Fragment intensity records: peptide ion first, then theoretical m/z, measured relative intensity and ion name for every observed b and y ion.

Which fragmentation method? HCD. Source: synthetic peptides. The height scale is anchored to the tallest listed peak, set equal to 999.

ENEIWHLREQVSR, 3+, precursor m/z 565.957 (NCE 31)
1) 175.1190(48) <y1>
2) 244.0928(85) <b2>
3) 262.1510(7) <y2>
4) 361.2194(7) <y3>
5) 373.1354(85) <b3>
6) 387.7145(83) <y6^2+>
7) 405.1825(22) <b6^2+>
8) 444.2565(206) <y7^2+>
9) 489.2780(21) <y4>
10) 512.7859(501) <y8^2+>
11) 605.8256(999) <y9^2+>
12) 618.3206(22) <y5>
13) 662.3677(329) <y10^2+>
14) 726.8890(276) <y11^2+>
15) 783.9104(85) <y12^2+>
16) 809.3577(6) <b6>
17) 887.5057(27) <y7>

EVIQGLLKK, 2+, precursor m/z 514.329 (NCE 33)
1) 147.1128(268) <y1>
2) 229.1183(513) <b2>
3) 275.2078(341) <y2>
4) 342.2024(58) <b3>
5) 343.7316(62) <y6^2+>
6) 388.2918(210) <y3>
7) 400.2737(265) <y7^2+>
8) 449.8078(51) <y8^2+>
9) 501.3759(73) <y4>
10) 527.2824(33) <b5>
11) 558.3973(835) <y5>
12) 640.3665(25) <b6>
13) 686.4559(649) <y6>
14) 799.5400(999) <y7>
15) 881.5455(25) <b8>
16) 898.6084(33) <y8>

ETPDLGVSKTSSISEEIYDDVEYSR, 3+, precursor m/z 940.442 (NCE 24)
1) 175.1190(44) <y1>
2) 231.0975(85) <b2>
3) 262.1510(91) <y2>
4) 425.2143(108) <y3>
5) 443.1772(24) <b4>
6) 523.7249(25) <y8^2+>
7) 554.2569(162) <y4>
8) 556.2613(57) <b5>
9) 580.2669(30) <y9^2+>
10) 644.7882(24) <y10^2+>
11) 653.3253(142) <y5>
12) 701.8566(41) <b14^2+>
13) 712.3512(84) <b7>
14) 752.8256(29) <y12^2+>
15) 766.3779(78) <b15^2+>
16) 768.3522(163) <y6>
17) 799.3832(29) <b8>
18) 830.8992(297) <b16^2+>
19) 883.3792(543) <y7>
20) 887.4413(109) <b17^2+>
21) 968.9730(55) <b18^2+>
22) 1026.4865(27) <b19^2+>
23) 1046.4425(999) <y8>
24) 1054.4869(75) <y18^2+>
25) 1083.9999(28) <b20^2+>
26) 1104.0211(38) <y19^2+>
27) 1132.5319(171) <y20^2+>
28) 1133.5341(124) <b21^2+>
29) 1159.5266(298) <y9>
30) 1189.0739(77) <y21^2+>
31) 1202.5900(25) <b12>
32) 1288.5692(152) <y10>
33) 1295.1138(157) <y23^2+>
34) 1315.6740(61) <b13>
35) 1417.6118(47) <y11>
36) 1504.6438(89) <y12>
37) 1531.7487(26) <b15>
38) 1660.7913(27) <b16>